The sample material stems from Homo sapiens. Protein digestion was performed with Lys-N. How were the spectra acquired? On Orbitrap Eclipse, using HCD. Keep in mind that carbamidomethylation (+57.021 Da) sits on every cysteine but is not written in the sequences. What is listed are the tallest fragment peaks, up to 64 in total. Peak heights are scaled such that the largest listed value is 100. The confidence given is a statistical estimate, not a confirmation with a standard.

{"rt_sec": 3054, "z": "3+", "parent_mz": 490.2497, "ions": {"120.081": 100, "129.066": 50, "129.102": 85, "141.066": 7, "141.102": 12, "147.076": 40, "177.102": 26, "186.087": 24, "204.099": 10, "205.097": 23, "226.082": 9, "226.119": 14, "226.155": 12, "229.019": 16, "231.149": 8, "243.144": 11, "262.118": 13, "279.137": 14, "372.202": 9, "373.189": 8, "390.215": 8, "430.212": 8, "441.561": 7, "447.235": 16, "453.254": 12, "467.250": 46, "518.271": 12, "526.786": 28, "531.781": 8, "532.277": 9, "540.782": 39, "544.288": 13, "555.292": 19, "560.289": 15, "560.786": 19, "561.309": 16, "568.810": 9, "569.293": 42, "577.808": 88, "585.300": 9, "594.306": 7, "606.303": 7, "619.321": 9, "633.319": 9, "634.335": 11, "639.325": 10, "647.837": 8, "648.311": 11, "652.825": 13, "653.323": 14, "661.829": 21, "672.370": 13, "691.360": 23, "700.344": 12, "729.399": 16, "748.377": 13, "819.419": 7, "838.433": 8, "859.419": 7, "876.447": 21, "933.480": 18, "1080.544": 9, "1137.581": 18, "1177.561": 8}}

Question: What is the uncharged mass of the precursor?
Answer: 1467.727 Da, from (m/z − 1.00728) × 3.

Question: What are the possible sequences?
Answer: KNFGPKGFGFGQGAG
Assignment confidence: 0.99

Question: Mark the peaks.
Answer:
imm. F: 120.08
y2-H2O: 129.07
b9 2+: 467.25
b11 2+: 569.29
y2: 147.08
b10 2+: 540.78
FG-CO internal: 177.10
y3-H2O: 186.09
FG internal: 205.10
b13 2+: 661.83
b11-NH3 2+: 560.79
b11: 1137.58
b9: 933.48
b7: 729.40
b4: 447.24
b11-H2O 2+: 560.29
b13-NH3 2+: 653.32
b2-NH3: 226.12
NF internal: 262.12
b6: 672.37
b13-H2O 2+: 652.83
b5: 544.29
PK internal: 226.16
PKGFGF internal: 634.34
b2: 243.14
y3: 204.10
b10: 1080.54
b3-H2O: 372.20
b12 2+: 633.32
b10-NH3 2+: 532.28
b3: 390.22
b10-H2O 2+: 531.78
b4-NH3: 430.21
b3-NH3: 373.19

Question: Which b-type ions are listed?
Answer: b2, b3, b4, b5, b6, b7, b9, b10, b11, b12 and b13.

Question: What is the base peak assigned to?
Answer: The peak at m/z 120.081 is imm. F: the immonium ion of phenylalanine.

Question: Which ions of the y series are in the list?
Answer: y2 and y3.